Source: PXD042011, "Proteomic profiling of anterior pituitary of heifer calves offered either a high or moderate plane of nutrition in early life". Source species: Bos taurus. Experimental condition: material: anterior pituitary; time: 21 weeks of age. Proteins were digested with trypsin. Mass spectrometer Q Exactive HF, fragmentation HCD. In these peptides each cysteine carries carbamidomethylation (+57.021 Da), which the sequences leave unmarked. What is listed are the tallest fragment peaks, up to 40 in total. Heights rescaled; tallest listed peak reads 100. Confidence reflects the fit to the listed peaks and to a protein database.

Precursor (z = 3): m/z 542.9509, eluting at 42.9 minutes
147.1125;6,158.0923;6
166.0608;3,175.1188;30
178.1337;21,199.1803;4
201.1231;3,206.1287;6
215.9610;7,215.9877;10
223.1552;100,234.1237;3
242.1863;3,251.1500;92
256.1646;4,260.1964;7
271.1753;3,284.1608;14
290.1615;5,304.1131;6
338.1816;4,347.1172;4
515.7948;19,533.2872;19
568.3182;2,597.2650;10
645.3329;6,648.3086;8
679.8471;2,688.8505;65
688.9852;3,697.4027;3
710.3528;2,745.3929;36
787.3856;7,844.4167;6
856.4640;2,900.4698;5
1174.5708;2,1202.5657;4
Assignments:
175.1188 → y1 +R
533.2872 → y4 +NML
648.3086 → y5 +D
515.7948 → y8++ +LLR
645.3329 → y11++ +SGD
688.8505 → y12++ +S
745.3929 → y13++ +L
251.1500 → b2 +HL
338.1816 → b3 +S
597.2650 → b6 +SGD
710.3528 → b7 +L
158.0923 → y1-NH3
271.1753 → y2-NH3
787.3856 → y6-NH3
900.4698 → y7-NH3
679.8471 → y12-H2O++
223.1552 → a2
201.1231 → int. LS
347.1172 → int. SSGD
First choice: HLSSGDLLRDNMLR
Estimated probability: 99%
Modifications: none
Chemical formula: C67H115N23O22S
Intensity explained: 78%
Backbone bonds with an ion: 8 of 13
From protein: GTP:AMP phosphotransferase AK3, mitochondrial (AK3, P08760)
Location: 35-48
Species: Bos taurus
Measured neutral mass: 1625.831 Da